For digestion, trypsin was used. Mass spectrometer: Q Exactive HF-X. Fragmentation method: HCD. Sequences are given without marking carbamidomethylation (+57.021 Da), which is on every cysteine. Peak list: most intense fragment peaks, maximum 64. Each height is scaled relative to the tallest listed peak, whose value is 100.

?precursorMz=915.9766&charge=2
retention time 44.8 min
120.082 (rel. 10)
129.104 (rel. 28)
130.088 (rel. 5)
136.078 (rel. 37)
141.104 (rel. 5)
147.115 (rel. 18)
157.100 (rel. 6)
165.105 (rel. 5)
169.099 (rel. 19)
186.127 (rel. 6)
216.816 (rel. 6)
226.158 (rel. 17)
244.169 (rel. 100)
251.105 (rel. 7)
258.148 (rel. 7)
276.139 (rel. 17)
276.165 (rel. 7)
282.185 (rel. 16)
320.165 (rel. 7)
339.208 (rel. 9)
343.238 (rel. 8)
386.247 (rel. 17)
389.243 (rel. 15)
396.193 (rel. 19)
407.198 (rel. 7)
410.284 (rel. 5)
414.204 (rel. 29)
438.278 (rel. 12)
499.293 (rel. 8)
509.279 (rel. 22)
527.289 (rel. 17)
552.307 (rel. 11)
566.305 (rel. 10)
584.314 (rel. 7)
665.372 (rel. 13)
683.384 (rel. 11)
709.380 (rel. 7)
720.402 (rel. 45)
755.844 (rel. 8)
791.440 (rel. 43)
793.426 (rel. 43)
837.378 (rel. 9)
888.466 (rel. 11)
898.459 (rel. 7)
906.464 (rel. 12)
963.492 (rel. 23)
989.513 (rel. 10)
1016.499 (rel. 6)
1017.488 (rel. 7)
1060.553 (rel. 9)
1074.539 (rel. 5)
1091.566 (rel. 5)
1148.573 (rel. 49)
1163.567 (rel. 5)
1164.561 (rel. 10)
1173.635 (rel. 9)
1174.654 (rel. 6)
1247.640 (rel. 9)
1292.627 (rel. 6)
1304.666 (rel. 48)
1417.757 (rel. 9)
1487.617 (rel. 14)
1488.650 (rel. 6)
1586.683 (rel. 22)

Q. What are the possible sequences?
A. {"SGTPAIGVGQGN[+0.9840]APAYIEK": "confident, 99%"}

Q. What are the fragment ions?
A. y1-18 129.10; y1-17 130.09; Imm-Y 136.08; internal-PA-28 141.10; y1 147.12; internal-GV 157.10; internal-PA 169.10; y2-18 258.15; internal-PAI 282.19; internal-PAIG 339.21; y3 389.24; b5-18 396.19; b5 414.20; internal-PAIGV 438.28; a6 499.29; b6-18 509.28; b6 527.29; y4 552.31; b7-18 566.31; b7 584.31; b8-18 665.37; b8 683.38; y14^2 709.38; y6 720.40; y7 791.44; y16^2 793.43; y8-18 888.47; y8 906.46; y9 963.49; y11 1148.57; y12 1247.64; y13 1304.67; y14 1417.76

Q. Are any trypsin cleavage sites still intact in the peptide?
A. No missed cleavages.